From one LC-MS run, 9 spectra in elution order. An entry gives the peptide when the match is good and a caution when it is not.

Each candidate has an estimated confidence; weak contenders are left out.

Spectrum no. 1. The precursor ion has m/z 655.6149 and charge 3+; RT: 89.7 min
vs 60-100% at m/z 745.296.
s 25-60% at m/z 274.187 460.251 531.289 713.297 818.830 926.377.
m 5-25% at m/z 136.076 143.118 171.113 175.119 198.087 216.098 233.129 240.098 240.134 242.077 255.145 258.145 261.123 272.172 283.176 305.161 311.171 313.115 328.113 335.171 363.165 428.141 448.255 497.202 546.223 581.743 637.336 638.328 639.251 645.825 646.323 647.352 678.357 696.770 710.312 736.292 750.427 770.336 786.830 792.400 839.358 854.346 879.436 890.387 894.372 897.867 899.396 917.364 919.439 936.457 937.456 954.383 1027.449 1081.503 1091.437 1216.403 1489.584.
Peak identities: 143.118 a2, 171.113 b2, 175.119 y1, 198.087 GSA-H2O internal, 216.098 GSA internal, 240.134 b3-H2O, 258.145 b3, 274.187 y2, 311.171 b4-H2O, 328.113 PDD internal, 363.165 GSAF internal, 546.223 y9 2+, 581.743 y10 2+, 639.251 y11 2+, 696.770 y12 2+, 713.297 y13-CH4SO 2+, 736.292 y13-H2O 2+, 745.296 y13 2+, 786.830 y14-CH4SO 2+, 818.830 y14 2+, 839.358 y7, 854.346 y15 2+, 890.387 y8-CH4SO, 894.372 y17-CH4SO 2+, 897.867 y16 2+, 917.364 y17-H2O 2+, 926.377 y17 2+, 954.383 y8, 1027.449 y9-CH4SO, 1091.437 y9, 1489.584 y13
Suggested sequence: IGSAFPDDAHDN(+0.98)TSM(+15.99)DVR (0.90)

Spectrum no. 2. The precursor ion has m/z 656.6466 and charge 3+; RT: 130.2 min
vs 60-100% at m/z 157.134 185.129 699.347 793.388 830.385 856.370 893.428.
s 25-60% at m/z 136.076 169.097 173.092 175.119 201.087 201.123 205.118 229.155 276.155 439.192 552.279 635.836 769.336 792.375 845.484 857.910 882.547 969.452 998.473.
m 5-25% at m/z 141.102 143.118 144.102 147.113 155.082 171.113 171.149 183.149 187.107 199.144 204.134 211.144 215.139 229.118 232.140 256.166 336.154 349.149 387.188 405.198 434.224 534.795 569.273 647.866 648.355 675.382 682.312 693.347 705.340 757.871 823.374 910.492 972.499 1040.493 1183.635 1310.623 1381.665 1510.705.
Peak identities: 147.113 y1, 155.082 b2-H2O, 173.092 b2, 187.107 y2-NH3, 204.134 y2, 434.224 y4, 439.192 b4, 552.279 b5, 569.273 y11 2+, 682.312 y6, 699.347 b6, 705.340 y7-CH4SO, 769.336 y7, 792.375 y8-CH4SO, 793.388 y8-CH4SO isotope, 830.385 b7, 856.370 y8, 969.452 y9, 998.473 b9, 1040.493 y10
Suggested sequence: ATHEIFMPALSSTM(+15.99)TEGK with an M+1 precursor (0.99)

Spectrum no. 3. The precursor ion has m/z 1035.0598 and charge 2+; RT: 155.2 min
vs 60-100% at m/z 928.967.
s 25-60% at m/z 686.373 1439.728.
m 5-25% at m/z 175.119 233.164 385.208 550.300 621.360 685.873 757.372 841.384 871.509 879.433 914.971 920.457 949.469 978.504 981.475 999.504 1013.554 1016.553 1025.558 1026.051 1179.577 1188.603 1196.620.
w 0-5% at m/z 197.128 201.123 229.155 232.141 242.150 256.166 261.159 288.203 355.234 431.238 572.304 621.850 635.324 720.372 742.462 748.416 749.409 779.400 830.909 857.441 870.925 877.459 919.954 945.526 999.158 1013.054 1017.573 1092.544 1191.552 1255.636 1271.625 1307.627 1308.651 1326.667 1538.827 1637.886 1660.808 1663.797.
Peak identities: 175.119 y1, 232.141 y2, 242.150 AAV internal, 256.166 b3, 355.234 b4, 431.238 y4, 621.360 y11 2+, 685.873 y12 2+, 686.373 y12 2+ isotope, 720.372 b13 2+, 742.462 y7, 857.441 y15 2+, 871.509 y8, 1025.558 precursor-H2O 2+, 1026.051 precursor-NH3 2+, 1179.577 b11-H2O, 1308.651 b12-H2O, 1326.667 b12, 1439.728 b13, 1538.827 b14, 1637.886 b15
Suggested sequence: IAAVLN(+0.98)DERVDELVVAQGR with an M+1 precursor (0.90)

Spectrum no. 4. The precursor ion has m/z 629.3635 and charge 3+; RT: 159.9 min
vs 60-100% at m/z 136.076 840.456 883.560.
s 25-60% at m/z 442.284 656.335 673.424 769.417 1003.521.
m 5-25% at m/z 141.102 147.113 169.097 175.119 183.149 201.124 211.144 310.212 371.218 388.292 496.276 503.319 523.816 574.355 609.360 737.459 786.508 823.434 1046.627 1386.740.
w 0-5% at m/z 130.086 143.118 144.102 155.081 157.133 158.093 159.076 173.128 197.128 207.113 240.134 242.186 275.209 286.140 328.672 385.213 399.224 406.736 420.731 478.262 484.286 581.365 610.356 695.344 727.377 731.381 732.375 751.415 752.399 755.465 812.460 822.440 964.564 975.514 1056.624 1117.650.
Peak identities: 130.086 y1-NH3, 136.076 Imm-Y, 147.113 y1, 183.149 PL-CO internal, 211.144 PL internal, 240.134 b2-NH3, 242.186 LK internal, 275.209 y2, 286.140 IGD internal, 310.212 PLV internal, 328.672 b7 2+, 385.213 b8 2+, 388.292 y3, 399.224 IGDI internal, 420.731 b9 2+, 442.284 y8 2+, 484.286 b5, 496.276 PLVAD internal, 503.319 y4, 523.816 y9 2+, 574.355 y5, 609.360 PLVADL internal, 610.356 PLVADL internal isotope, 656.335 b7, 673.424 y6, 751.415 b8-H2O, 752.399 b8-NH3, 769.417 b8, 786.508 y7, 812.460 a9, 822.440 b9-H2O, 823.434 b9-NH3, 840.456 b9, 883.560 y8, 975.514 a10, 1003.521 b10, 1046.627 y9
Suggested sequence: K(+14.02)NGGIGDIAYPLVADLKK (0.90)

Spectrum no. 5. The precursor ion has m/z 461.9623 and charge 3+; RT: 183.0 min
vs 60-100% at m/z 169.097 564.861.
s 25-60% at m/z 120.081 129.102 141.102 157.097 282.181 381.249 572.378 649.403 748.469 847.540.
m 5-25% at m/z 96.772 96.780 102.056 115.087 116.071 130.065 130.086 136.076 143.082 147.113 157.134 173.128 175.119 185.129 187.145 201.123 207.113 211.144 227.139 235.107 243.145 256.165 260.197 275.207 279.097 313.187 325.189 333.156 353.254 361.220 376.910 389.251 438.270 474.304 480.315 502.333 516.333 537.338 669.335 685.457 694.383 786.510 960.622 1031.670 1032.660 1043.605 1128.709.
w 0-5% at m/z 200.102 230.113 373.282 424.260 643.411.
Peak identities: 120.081 Imm-F, 129.102 a2, 130.086 y1-NH3, 141.102 PA-CO internal, 147.113 y1, 157.097 b2, 157.134 AL-CO internal, 169.097 PA internal, 185.129 AL internal, 243.145 NK internal, 256.165 b3, 275.207 y2, 282.181 PAL internal, 325.189 GVPA internal, 376.910 y10 3+, 381.249 VPAL internal, 389.251 y3, 424.260 b5, 480.315 PALVV internal, 502.333 y4, 516.333 y9 2+, 537.338 b6, 564.861 y10 2+, 649.403 y5, 748.469 y6, 847.540 y7, 960.622 y8, 1031.670 y9, 1032.660 y9 isotope, 1128.709 y10
Suggested sequence: VGVPALVVFLNKK (0.99)

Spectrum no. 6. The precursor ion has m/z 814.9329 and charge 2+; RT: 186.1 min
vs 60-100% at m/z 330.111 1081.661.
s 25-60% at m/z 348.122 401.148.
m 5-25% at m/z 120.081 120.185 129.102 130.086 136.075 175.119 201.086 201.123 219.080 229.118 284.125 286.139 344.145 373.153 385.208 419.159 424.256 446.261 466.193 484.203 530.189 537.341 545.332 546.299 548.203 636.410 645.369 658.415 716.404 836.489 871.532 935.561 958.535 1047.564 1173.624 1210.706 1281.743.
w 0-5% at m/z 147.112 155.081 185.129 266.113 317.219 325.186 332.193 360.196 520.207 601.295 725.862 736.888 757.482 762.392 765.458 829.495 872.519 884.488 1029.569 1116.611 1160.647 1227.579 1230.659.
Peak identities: 129.102 y1-H2O, 130.086 y1-NH3, 147.112 y1, 201.086 b2, 201.123 VE-CO internal, 219.080 AM(+15.99) internal, 229.118 VE internal, 284.125 b3-CH4SO, 317.219 y3, 325.186 PLN internal, 330.111 b3-H2O, 348.122 b3, 401.148 b4-H2O, 419.159 b4, 424.256 PLNV internal, 446.261 y4, 484.203 b5-CH4SO, 520.207 a5, 530.189 b5-H2O, 537.341 PLNVI internal, 545.332 y5, 548.203 b5, 636.410 PLNVIV internal, 658.415 y6, 757.482 y7, 871.532 y8, 1081.661 y10, 1210.706 y11, 1281.743 y12
Suggested sequence: EAM(+15.99)AEPLNVIVEAVK (0.70) / ESMAEPLNVIVEAVK (0.30)

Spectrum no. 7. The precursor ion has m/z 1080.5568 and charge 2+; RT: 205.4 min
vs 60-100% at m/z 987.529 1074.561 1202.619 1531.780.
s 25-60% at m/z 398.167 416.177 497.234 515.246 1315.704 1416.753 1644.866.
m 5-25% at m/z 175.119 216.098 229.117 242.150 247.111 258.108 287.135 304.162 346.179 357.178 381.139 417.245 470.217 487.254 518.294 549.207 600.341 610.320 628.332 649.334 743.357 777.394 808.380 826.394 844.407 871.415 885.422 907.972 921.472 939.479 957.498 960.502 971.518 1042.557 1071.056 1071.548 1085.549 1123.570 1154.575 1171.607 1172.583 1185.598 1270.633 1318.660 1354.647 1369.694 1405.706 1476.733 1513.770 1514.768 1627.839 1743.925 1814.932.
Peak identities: 175.119 y1, 216.098 b3, 229.117 EV internal, 242.150 LQ internal, 258.108 GAE internal, 287.135 b4, 304.162 y2, 346.179 MTL internal, 357.178 GAEV internal, 398.167 b5-H2O, 416.177 b5, 417.245 y3, 487.254 a6, 497.234 b6-H2O, 515.246 b6, 518.294 y4, 600.341 a7, 610.320 b7-H2O, 628.332 b7, 649.334 y5, 743.357 b8, 777.394 y6, 826.394 b9-H2O, 844.407 b9, 939.479 b10-H2O, 957.498 b10, 1071.056 precursor-H2O 2+, 1071.548 precursor-NH3 2+, 1074.561 y9, 1085.549 b11, 1185.598 y10-NH3, 1202.619 y10, 1315.704 y11, 1416.753 y12, 1513.770 y13-H2O, 1514.768 y13-H2O isotope, 1531.780 y13, 1627.839 y14-NH3, 1644.866 y14, 1743.925 y15
Suggested sequence: SAGAEVLDTLQAP(+15.99)IQMTLER with an M+1 precursor (0.50) / SAGAEVLDTLQAPIQM(+15.99)TLER with an M+1 precursor (0.50)

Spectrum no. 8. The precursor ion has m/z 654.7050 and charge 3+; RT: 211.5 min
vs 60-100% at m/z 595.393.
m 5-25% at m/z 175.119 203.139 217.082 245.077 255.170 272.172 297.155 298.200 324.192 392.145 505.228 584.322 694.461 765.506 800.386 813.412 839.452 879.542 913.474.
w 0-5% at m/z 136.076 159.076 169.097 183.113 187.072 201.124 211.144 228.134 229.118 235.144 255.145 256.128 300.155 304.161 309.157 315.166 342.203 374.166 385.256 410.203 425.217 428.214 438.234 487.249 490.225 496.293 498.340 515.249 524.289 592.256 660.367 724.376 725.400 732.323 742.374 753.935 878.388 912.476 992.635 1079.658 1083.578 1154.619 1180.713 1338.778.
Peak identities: 175.119 y1, 255.145 y2-NH3, 272.172 y2, 297.155 b3, 385.256 y3, 879.542 b8
Suggested sequence: QAPRTLVITAPD(+57.02)WAIPR (0.30) / (+57.02)-QAPRTLVITAPDWAIPR (0.05)

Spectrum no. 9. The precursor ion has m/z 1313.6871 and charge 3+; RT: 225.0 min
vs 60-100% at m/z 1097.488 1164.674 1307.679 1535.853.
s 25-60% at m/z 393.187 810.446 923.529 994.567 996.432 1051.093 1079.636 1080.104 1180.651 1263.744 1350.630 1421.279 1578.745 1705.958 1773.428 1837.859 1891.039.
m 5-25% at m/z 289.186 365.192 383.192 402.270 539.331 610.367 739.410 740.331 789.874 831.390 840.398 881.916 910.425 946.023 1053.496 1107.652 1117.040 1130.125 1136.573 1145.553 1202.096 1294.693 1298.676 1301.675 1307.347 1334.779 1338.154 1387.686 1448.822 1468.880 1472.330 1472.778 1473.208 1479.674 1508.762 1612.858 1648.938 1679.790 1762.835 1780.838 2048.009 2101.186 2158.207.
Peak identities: 289.186 y3, 365.192 a4, 383.192 PGVE internal, 393.187 b4, 402.270 y4, 539.331 y5, 610.367 y6, 739.410 y7, 789.874 b15 2+, 810.446 y8, 831.390 b16-H2O 2+, 840.398 b16 2+, 881.916 b17-H2O 2+, 910.425 b18-H2O 2+, 923.529 y9, 946.023 y20 2+, 994.567 y10, 1051.093 y22 2+, 1097.488 b10, 1107.652 y11, 1117.040 b22 2+, 1130.125 y24 2+, 1145.553 b23 2+, 1164.674 y12, 1180.651 y25 2+, 1202.096 b24 2+, 1263.744 y13, 1307.347 precursor-H2O 3+, 1307.679 precursor-NH3 3+, 1334.779 y14, 1338.154 b27 2+, 1350.630 b13, 1387.686 b28 2+, 1421.279 y30 2+, 1448.822 y15, 1479.674 b14, 1535.853 y16, 1578.745 b15, 1648.938 y17, 1679.790 b16, 1705.958 y18, 1762.835 b17-H2O, 1773.428 y36 2+, 1780.838 b17, 1837.859 b18, 1891.039 y20, 2048.009 b20, 2101.186 y22, 2158.207 y23
Suggested sequence: TPGHPETFETPGVEVTTGPLGQGISNAVGLAIAEAHLAAK with an M+1 precursor (0.99)

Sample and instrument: Cleaved with trypsin. Tandem mass spectra were obtained on Q Exactive by means of HCD fragmentation.